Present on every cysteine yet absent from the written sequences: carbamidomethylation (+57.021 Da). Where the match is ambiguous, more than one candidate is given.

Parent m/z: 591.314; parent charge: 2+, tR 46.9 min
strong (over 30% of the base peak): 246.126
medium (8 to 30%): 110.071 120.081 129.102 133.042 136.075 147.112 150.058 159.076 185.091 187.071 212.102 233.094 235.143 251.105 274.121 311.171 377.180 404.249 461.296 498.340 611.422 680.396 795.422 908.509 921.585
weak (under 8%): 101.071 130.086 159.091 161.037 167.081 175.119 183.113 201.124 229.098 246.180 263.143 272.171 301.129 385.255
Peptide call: CILDYLGTVK
Match probability: 0.99
Molecular formula: C53H88N12O16S; Calculated monoisotopic mass: 1180.6162 Da; Intensity explained: 54%; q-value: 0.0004; Neutral mass: 1180.613 Da; Stretches of unproven order: C1-I2, Y5-L6, G7-T8
Peak labels:
129.102	y1-H2O
130.086	y1-NH3
133.042	a1
136.075	imm. Y
147.112	y1
159.076	GT internal
183.113	TV-H2O internal
201.124	TV internal
246.126	a2
246.180	y2
274.121	b2
404.249	y4
680.396	y6
795.422	y7
908.509	y8
Likely interfering peptide: EMPNVLILPR (2+, m/z 591.34): y1 175.119, y2 272.171, y3 385.255, y4 498.340, y5 611.422, y8 921.585

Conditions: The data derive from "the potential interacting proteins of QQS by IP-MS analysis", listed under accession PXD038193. Source organism: Arabidopsis thaliana. The sample: material: anthers; time: flower stage 12-15; genotype: wild type; extract: anti-FLAG immunoprecipitation. The proteins were cleaved with trypsin. Instrument: LTQ; fragmentation: HCD.